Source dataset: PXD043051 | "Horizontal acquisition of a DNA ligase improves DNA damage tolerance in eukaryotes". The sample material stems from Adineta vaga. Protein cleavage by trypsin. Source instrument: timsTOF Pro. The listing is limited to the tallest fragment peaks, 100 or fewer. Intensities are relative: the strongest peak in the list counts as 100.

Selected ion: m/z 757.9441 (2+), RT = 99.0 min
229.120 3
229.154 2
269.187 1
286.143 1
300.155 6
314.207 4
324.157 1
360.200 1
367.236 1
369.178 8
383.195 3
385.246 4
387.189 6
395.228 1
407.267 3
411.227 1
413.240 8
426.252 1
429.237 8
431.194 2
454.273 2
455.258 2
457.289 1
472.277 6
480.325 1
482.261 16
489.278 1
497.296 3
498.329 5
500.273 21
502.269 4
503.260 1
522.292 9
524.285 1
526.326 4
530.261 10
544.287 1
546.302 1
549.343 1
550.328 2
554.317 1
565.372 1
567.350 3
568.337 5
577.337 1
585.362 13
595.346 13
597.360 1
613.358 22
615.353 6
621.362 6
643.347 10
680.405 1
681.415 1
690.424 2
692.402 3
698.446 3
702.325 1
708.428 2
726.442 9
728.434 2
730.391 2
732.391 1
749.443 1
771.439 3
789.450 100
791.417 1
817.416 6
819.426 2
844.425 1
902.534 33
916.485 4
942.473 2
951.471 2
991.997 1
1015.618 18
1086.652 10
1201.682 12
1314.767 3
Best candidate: SLLDALIPAVDFIK [almost certain]
Molecular formula: C72H119N15O20 | Mass error: -1.3 ppm | Intensity explained: 77% | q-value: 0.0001
Matched peaks:
m/z 789.450: y7+
m/z 902.534: y8+
m/z 613.358: b6+
m/z 500.273: b5+
m/z 1015.618: y9+
m/z 482.261: b5-H2O+
m/z 595.346: b6-H2O+
m/z 585.362: a6+
m/z 1201.682: y11+
m/z 530.261: int. PAVDF
m/z 1086.652: y10+
m/z 643.347: int. PAVDFI
m/z 726.442: b7+
m/z 522.292: y4+
m/z 429.237: b4+
m/z 413.240: int. LLDA
m/z 472.277: a5+
m/z 621.362: y5+
m/z 300.155: int. LDA
m/z 314.207: b3+
m/z 407.267: y3+
m/z 1314.767: y12+
m/z 229.120: int. LD
m/z 383.195: int. PAVD
m/z 698.446: a7+
m/z 692.402: y6+
m/z 771.439: y7-H2O+
m/z 708.428: b7-H2O+
m/z 411.227: b4-H2O+
m/z 395.228: y7++